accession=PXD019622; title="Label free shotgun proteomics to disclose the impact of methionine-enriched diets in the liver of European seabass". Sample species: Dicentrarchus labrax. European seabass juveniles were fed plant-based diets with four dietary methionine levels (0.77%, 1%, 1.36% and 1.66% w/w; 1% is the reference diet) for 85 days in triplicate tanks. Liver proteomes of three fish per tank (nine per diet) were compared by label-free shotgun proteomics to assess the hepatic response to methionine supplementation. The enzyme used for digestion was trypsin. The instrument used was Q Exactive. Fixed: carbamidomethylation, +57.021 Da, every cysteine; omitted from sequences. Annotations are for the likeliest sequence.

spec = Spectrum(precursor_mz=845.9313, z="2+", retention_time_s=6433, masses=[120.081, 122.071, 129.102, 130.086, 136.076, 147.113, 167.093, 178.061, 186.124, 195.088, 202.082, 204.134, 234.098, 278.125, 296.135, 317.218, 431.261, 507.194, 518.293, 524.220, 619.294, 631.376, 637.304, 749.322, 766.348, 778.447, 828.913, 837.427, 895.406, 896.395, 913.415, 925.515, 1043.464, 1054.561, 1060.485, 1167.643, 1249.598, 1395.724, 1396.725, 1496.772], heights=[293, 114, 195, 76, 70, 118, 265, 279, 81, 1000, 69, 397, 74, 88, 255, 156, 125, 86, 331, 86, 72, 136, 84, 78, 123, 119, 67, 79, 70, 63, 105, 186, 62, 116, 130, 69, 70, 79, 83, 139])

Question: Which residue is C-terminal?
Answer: K, lysine.

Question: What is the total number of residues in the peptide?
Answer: Number of residues: 15.

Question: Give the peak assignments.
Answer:
120.081	immonium F
129.102	y1-H2O
130.086	y1-NH3
147.113	y1
167.093	a2
186.124	y2-H2O
195.088	b2
202.082	internal-SN
204.134	y2
278.125	b3-H2O
296.135	b3
317.218	y3
431.261	y4
507.194	b5-NH3
518.293	y5
524.220	b5
619.294	b6-H2O
631.376	y6
637.304	b6
749.322	b7-NH3
766.348	b7
778.447	y7
895.406	b8-H2O
896.395	b8-NH3
913.415	b8
925.515	y8
1043.464	b9-NH3
1054.561	y9
1060.485	b9
1167.643	y10
1395.724	y12
1396.725	y12 iso1
1496.772	y13

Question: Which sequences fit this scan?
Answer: GHTNNLEFFLSNIGK
Confidence in the match: confident

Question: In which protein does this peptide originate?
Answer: Fatty acid synthase (A0A8C4H7B7), residues 824 to 838 (not unique: other genes encoding it, 6).

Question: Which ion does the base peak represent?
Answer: The peak at m/z 195.088 belongs to b2, i.e. the first 2 residues (GH), charge 1+.

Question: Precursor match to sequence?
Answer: The mass error is +0.3 ppm, as the calculated m/z is 845.9310.